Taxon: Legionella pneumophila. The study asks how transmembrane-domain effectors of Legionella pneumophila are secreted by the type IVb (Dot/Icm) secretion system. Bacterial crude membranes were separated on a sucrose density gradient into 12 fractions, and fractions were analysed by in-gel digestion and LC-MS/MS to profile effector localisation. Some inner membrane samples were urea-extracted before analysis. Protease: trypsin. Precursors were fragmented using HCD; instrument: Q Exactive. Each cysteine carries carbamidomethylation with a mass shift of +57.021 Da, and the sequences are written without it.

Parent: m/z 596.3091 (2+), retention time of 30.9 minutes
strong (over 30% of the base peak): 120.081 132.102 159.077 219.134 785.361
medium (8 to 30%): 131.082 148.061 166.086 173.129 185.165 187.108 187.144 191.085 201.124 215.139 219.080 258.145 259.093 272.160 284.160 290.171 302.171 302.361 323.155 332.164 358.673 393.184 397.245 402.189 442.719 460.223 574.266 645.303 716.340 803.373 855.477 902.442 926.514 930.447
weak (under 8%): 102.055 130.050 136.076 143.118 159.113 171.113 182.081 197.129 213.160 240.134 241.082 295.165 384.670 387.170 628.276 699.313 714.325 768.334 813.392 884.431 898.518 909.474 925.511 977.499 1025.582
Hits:
  M[Oxidation]ALQNAASVASL, firm, 99%
Mods: oxidation on M1
Chemical formula: C49H86N14O18S
Mass error: +6.0 ppm
Bond coverage: 10 of 11
Precursor neutral mass: 1190.604 Da
Order not fixed by the main ion series: M1-A2
Matched peaks:
* 131.08 = internal AS-CO
* 132.10 = y1
* 143.12 = internal VA-CO
* 159.08 = internal AS
* 159.11 = internal SV-CO
* 171.11 = internal VA
* 187.11 = internal SV
* 191.09 = a2
* 201.12 = y2-H2O
* 219.08 = b2
* 219.13 = y2
* 240.13 = internal ASV-H2O
* 258.15 = internal ASV
* 272.16 = y3-H2O
* 290.17 = y3
* 332.16 = b3
* 460.22 = b4
* 574.27 = b5
* 628.28 = b6-NH3
* 645.30 = b6
* 699.31 = b7-NH3
* 716.34 = b7
* 785.36 = b8-H2O
* 803.37 = b8
* 884.43 = b9-H2O
* 902.44 = b9
* 909.47 = b10-CH4SO